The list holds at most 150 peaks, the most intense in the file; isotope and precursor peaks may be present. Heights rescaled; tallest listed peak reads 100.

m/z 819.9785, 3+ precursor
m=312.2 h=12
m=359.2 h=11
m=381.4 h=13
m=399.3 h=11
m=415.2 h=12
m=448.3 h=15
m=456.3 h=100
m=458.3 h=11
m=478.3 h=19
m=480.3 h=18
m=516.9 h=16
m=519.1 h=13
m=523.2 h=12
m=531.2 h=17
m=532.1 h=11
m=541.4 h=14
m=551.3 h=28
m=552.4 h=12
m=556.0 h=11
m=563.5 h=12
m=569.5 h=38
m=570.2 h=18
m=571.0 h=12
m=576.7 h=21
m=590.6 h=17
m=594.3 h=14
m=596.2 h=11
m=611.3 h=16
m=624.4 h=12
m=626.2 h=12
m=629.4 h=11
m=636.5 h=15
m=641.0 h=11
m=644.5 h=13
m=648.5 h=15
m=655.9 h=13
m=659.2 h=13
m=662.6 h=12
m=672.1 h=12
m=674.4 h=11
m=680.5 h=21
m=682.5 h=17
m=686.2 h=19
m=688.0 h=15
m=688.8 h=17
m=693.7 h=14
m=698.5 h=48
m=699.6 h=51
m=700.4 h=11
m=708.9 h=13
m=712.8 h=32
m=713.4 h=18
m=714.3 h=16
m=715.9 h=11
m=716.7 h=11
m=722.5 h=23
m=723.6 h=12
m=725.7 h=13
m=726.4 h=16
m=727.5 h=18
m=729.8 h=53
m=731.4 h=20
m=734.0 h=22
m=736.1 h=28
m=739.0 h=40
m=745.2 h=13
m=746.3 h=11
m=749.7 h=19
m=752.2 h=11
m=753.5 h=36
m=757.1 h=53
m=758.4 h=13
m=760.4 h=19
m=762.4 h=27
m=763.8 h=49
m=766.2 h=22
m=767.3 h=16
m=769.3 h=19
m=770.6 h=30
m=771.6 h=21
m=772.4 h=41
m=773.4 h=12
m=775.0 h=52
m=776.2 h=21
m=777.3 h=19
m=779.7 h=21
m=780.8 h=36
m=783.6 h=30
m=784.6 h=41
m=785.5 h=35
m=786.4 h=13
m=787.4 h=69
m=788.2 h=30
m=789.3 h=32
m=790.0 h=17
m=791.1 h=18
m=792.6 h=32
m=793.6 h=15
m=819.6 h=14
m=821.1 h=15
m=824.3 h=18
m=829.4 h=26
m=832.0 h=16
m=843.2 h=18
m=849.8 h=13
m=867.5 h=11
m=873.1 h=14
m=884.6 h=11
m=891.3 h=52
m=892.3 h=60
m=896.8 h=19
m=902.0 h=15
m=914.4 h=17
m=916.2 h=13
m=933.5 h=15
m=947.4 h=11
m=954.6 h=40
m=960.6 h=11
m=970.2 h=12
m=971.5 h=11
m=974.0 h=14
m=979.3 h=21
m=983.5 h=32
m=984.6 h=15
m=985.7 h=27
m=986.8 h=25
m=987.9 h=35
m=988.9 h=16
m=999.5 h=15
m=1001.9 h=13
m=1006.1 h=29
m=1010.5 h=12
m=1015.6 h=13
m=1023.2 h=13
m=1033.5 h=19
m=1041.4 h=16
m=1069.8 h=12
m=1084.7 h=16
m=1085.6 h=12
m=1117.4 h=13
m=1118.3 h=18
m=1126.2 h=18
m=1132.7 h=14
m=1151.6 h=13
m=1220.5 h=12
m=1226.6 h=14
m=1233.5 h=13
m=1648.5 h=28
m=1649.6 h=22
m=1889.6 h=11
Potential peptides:
1. VAY[Phospho]HPY[Phospho]PEDY[Phospho]GDIEIGSHR (95%)
Formula: C100H143N26O41P3
Error: +0.8 ppm
Explained intensity: 20%
Backbone bonds with an ion: 14 of 18
Observed mass: 2456.914 Da
Assignments: 312.2 [y2], 399.3 [y3], 456.3 [y4], 569.5 [y5], 698.5 [y6], 983.5 [y9], 1226.6 [y10], 736.1 [y12^2], 784.6 [y13^2], 954.6 [y15^2], 1023.2 [y16^2], 787.4 [y18^3], 551.3 [b4], 891.3 [b6], 1117.4 [b8], 824.3 [b12^2], 1889.6 [b14], 1001.9 [b15^2], 680.5 [y6-H2O], 984.6 [y9 M+1]

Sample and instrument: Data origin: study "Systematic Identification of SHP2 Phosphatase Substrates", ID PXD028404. Species sampled: Homo sapiens. Recorded for this sample: strain: HEK293 SHP2 knockout; material: cells; genotype: SHP2 C459S/D425A substrate-trapping mutant; treatment: EGF; extract: SHP2 substrate-trap immunoprecipitation, PolyMAC phosphopeptide enrichment. The proteins had been digested by trypsin. Instrument: LTQ Orbitrap Velos; fragmentation: CID. Fragment tolerance: 0.5 m/z.